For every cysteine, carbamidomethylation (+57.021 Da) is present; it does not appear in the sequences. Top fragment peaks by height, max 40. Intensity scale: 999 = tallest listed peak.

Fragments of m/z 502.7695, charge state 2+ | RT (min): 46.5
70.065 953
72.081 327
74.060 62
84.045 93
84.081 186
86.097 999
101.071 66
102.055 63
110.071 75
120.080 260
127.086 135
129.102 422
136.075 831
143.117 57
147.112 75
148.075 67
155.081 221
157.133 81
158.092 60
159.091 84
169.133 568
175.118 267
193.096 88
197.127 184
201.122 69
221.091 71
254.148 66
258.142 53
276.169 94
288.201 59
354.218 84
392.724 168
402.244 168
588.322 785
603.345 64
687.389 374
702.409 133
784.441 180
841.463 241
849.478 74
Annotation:
m/z 70.065: P immonium
m/z 72.081: V immonium
m/z 86.097: L/I immonium
m/z 127.086: internal GP-CO
m/z 136.075: Y immonium
m/z 155.081: internal GP
m/z 158.092: y1-NH3
m/z 159.091: W immonium
m/z 169.133: internal PV-CO
m/z 175.118: y1
m/z 193.096: a2
m/z 197.127: internal PV
m/z 221.091: b2
m/z 254.148: internal GPV
m/z 288.201: y2
m/z 392.724: y6^2+
m/z 402.244: y3
m/z 588.322: y4
m/z 687.389: y5
m/z 784.441: y6
m/z 841.463: y7
ID: YGPVWNLR [99%]
Mods: none
Formula: C48H69N13O11
Intensity explained: 77%
Bonds covered: 7 of 7
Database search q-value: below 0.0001
Protein: Large ribosomal subunit protein uL3m (PTTT1_LOCUS45416, A0A8J9SEJ7)
Location: 6-13
Observed mass: 1003.524 Da
Residues the ladder does not order: none

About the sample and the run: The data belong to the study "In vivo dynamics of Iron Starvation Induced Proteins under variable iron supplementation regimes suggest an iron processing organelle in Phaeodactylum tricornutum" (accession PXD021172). Sampled organism(s): Phaeodactylum tricornutum. Experimental condition: material: cells. Digestion: trypsin. The instrument in this experiment was Q Exactive Plus.